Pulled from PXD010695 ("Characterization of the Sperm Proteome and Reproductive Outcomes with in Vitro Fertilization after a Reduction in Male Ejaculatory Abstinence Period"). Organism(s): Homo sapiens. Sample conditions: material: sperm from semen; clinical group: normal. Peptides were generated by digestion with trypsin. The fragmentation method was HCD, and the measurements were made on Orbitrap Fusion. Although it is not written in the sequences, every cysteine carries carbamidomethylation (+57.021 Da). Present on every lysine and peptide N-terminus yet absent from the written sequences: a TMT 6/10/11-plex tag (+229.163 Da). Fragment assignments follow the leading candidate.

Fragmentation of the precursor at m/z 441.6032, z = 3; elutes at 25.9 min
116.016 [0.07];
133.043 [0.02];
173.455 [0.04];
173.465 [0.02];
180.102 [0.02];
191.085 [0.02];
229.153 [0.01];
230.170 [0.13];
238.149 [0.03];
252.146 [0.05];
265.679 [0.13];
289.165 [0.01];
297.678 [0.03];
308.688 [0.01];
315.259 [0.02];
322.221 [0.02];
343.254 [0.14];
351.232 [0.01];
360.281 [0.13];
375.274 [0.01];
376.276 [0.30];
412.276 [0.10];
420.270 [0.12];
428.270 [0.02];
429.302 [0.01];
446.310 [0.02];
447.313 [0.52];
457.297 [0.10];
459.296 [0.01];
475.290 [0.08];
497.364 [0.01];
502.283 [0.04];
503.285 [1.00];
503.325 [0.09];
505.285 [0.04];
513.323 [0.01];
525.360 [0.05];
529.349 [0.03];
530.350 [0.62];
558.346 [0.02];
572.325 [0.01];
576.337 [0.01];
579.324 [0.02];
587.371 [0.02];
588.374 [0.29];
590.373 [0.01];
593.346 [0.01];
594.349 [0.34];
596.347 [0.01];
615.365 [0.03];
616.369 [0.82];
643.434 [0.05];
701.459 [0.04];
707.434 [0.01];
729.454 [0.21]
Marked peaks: y1 +K (376.276), y2 +A (447.313), y3 +M(+15.99) (594.349), y3^2+ (297.678), y4 +I (707.434), b1 +L (343.254), b2 +C (503.285), b3 +L (616.369), b4 +I (729.454), y2-H2O (429.302), y3-CH4SO (530.350), y3-H2O (576.337), y3-CH4SO^2+ (265.679), y3-NH3^2+ (289.165), y4-CH4SO (643.434), a1 (315.259), a2 (475.290), a3 (588.374), a4 (701.459), precursor-CH4SO^3+ (420.270), immonium C(cam) (133.043), cleaved tag (230.170)
Best match: LCLIM(+15.99)AK
Posterior probability: 99%
Mods: oxidation on M5; Precursor error: +0.8 ppm; Cleavages seen: 6 of 6; Protein match: A-kinase anchor protein 4 (AKAP4, Q5JQC9); Position in protein: 707-713; Precursor neutral mass: 1321.788 Da; Order not fixed by the main ion series: none